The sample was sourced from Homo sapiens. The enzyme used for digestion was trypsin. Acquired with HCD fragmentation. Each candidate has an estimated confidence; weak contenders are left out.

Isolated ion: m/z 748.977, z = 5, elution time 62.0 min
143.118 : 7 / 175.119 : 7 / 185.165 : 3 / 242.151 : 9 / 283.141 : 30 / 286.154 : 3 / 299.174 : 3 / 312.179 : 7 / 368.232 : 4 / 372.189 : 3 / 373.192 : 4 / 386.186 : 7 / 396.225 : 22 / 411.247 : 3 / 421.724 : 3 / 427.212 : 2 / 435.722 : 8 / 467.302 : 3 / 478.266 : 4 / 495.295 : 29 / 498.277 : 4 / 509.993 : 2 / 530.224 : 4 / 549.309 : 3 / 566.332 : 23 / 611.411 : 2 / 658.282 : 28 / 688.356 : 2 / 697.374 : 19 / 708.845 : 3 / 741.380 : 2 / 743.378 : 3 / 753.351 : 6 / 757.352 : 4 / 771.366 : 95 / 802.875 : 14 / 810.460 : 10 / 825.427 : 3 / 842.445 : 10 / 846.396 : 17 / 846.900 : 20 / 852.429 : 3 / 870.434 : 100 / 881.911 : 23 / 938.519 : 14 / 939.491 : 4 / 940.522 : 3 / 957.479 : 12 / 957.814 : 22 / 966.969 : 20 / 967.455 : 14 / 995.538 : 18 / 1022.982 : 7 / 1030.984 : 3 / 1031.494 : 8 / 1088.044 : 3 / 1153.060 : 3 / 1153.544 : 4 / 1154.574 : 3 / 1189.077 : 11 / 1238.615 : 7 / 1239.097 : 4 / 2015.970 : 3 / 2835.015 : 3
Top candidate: EREDQLVPGQLVAMLQGIASGMNYLSNHNYVHR isolated at M+1 - 75% or EREDQLVPGQLVAMLQ(+0.98)GIASGMNYLSNHNYVHR - 15%
Protein match: Ephrin type-A receptor 1 (EPHA1, P21709); Position in protein: 716-748; Organism: Homo sapiens
Ions assigned (best match): 175.119 y1 +R, 312.179 y2 +H, 411.247 y3 +V, 688.356 y5 +NY, 708.845 y11 2+, 802.875 y13 2+ +GM, 846.396 y14 2+ +S, 881.911 y15 2+ +A, 966.969 y17 2+ +GI, 1030.984 y18 2+ +Q, 1153.060 y20 2+ +ML, 957.479 y26 3+, 286.154 b2 +ER, 530.224 b4 +ED, 658.282 b5 +Q, 771.366 b6 +L, 386.186 b6 2+, 870.434 b7 +V, 435.722 b7 2+, 753.351 b6-H2O, 852.429 b7-H2O, 427.212 b7-NH3 2+, 842.445 a7, 242.151 QL internal, 283.141 PGQ internal, 299.174 GQL internal, 373.192 MLQ internal, 396.225 PGQL internal, 495.295 PGQLV internal, 566.332 PGQLVA internal, 846.900 y14 2+ iso1, 957.814 y26 3+ iso1, 1031.494 y18 2+ iso1